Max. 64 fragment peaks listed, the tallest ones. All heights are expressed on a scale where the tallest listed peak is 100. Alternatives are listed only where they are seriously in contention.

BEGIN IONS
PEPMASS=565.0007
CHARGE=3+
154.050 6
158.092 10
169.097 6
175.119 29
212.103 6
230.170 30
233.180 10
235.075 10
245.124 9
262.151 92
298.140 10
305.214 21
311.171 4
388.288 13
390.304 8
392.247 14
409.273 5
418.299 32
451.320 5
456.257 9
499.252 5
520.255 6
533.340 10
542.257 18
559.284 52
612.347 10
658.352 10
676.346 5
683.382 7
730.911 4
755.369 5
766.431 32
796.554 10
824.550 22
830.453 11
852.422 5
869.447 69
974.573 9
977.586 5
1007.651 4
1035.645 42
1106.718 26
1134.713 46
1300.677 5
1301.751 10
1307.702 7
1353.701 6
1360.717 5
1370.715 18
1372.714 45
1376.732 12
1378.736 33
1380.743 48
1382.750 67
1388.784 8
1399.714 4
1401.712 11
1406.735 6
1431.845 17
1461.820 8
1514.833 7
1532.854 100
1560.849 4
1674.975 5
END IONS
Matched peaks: y1-NH3 = 158.092, y1 = 175.119, y2-NH3 = 245.124, y2 = 262.151, int PAE = 298.140, whole tag = 305.214, int PNV = 311.171, b1 = 392.247, y5-NH3 = 542.257, y5 = 559.284, y6 = 658.352, y7-NH3 = 755.369, a2 = 796.554, b2 = 824.550, y8-NH3 = 852.422, y8 = 869.447, a4 = 1007.651, b4 = 1035.645, a5 = 1106.718, b5 = 1134.713, y9 = 1301.751, b8 = 1431.845
Call: (tmtpro)-SK(tmtpro)PNVPAESR (99%)
Calculated mass: 1691.9816 Da
Precursor error: -0.8 ppm
Matched intensity: 45%
Source protein: Serine/arginine-rich splicing factor 4 (Srsf4, Q8VE97)
Position in protein: 445-454
Measured neutral mass: 1691.980 Da

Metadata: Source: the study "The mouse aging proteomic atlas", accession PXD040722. Taxonomy: Mus musculus. Sample details: strain: C57BL/6J; genotype: wild type; mixed in run: ages 6, 15, 24 and 30 months. Digestion of the proteins employed trypsin. Instrument for these spectra: Orbitrap Fusion Lumos.